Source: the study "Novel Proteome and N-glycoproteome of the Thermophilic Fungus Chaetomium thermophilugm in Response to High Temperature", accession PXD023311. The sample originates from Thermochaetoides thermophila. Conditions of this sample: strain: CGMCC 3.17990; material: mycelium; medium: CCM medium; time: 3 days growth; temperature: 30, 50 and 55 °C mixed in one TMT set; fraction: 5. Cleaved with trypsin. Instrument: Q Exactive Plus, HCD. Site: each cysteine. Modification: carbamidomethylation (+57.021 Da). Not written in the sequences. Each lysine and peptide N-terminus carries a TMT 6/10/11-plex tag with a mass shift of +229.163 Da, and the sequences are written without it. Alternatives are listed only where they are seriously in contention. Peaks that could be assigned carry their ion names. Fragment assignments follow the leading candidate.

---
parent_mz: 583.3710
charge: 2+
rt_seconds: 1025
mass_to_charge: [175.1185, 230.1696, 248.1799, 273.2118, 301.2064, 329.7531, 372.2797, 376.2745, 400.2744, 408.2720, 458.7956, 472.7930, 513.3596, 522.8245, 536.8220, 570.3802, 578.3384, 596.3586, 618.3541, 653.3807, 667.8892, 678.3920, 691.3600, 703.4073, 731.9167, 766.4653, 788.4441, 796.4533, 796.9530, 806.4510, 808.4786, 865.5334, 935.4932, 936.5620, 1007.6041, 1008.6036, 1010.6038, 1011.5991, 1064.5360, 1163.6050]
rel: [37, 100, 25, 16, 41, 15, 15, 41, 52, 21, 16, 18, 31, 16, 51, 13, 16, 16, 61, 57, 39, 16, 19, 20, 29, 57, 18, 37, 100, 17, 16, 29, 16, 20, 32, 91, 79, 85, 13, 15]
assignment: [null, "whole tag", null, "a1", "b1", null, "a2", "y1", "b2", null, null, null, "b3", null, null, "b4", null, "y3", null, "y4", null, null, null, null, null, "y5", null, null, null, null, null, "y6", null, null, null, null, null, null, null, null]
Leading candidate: AVIGGYK
Confidence: 0.99
Competing matches: -
Calculated monoisotopic mass: 1164.7272 Da; Precursor error: +0.2 ppm; Intensity explained: 33%; Taxon: Chaetomium thermophilum; Measured neutral mass: 1164.727 Da
Probable co-eluting peptide: KVEEQYVAGLR/3 at m/z 584.01, with 175.1185 y1 | 678.3920 y6 | 806.4510 y7 | 935.4932 y8 | 1064.5360 y9 | 1163.6050 y10